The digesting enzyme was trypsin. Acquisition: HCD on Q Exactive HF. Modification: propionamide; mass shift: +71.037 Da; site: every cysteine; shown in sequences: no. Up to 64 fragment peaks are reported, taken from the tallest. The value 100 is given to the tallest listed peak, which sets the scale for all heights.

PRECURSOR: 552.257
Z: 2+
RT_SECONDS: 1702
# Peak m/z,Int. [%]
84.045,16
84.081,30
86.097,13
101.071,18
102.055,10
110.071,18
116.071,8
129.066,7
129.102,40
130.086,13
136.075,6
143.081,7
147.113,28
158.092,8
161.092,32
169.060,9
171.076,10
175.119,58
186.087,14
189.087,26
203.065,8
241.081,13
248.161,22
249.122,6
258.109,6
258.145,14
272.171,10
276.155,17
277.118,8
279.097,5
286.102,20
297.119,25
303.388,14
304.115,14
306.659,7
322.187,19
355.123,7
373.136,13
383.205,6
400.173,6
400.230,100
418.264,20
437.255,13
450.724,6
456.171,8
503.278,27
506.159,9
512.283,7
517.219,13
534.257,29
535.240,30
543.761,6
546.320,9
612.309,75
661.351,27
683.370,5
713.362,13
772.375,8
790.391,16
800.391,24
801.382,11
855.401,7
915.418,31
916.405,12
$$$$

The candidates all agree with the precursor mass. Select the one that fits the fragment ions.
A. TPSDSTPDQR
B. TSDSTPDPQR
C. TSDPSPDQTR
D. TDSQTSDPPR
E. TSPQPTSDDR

B
Matched b and y fragment ions: 1 for A, 9 for B, 5 for C, 4 for D and 4 for E.

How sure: very likely, 90%
Peak annotations:
- y1, 175.119
- y3, 400.230
- y5, 612.309
- y5++, 306.659
- y6, 713.362
- y7, 800.391
- y8, 915.418
- b2, 189.087
- b3, 304.115
- y1-NH3, 158.092
- y3-NH3, 383.205
- b2-H2O, 171.076
- b3-H2O, 286.102
- b4-H2O, 373.136
- a2, 161.092
- Imm-Q-NH3, 84.045
- Imm-Q, 101.071